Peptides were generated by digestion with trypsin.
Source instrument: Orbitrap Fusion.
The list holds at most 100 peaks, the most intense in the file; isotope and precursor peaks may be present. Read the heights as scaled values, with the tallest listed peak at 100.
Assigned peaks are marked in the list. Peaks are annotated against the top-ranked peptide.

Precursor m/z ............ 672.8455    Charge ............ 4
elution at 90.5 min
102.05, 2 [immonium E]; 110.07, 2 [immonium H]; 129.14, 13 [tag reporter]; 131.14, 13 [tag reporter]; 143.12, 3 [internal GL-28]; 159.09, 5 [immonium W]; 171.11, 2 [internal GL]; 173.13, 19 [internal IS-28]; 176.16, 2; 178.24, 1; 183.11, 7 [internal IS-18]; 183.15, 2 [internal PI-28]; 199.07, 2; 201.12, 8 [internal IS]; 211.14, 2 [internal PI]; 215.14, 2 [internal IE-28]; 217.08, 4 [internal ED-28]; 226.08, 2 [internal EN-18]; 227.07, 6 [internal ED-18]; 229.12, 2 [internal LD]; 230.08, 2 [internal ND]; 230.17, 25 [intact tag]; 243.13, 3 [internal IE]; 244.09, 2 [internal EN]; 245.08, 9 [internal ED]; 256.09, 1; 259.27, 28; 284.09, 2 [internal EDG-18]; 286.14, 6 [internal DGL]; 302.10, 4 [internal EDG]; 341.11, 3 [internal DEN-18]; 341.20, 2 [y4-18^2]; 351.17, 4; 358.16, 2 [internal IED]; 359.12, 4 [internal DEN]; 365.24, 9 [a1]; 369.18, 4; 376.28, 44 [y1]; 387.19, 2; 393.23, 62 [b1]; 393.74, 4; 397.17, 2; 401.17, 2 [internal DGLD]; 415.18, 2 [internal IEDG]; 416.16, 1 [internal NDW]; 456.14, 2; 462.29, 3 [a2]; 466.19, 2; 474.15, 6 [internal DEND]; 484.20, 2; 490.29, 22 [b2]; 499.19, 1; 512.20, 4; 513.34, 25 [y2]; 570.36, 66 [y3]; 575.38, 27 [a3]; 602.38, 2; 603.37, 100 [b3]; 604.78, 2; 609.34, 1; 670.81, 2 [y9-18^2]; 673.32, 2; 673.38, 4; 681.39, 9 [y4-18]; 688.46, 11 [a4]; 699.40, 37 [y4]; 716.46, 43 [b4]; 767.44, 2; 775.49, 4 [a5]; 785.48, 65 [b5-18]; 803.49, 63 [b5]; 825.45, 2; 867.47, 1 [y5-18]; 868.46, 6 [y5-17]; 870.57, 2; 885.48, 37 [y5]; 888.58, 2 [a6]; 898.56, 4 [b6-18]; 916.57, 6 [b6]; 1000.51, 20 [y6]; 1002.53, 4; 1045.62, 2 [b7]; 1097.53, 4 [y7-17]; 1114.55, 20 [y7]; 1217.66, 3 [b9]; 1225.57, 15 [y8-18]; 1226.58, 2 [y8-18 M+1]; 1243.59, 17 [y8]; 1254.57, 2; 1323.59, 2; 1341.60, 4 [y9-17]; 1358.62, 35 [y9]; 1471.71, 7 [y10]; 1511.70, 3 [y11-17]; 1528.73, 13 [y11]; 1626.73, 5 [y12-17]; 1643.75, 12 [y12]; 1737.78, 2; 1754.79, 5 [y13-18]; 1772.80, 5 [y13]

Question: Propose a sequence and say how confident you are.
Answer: [+229.1629]-YPIISIEDGLDENDWEGHK[+229.1629] 99%

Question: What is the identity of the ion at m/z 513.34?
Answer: m/z 513.34, ion y2, the last 2 residues (HK), charge 1+.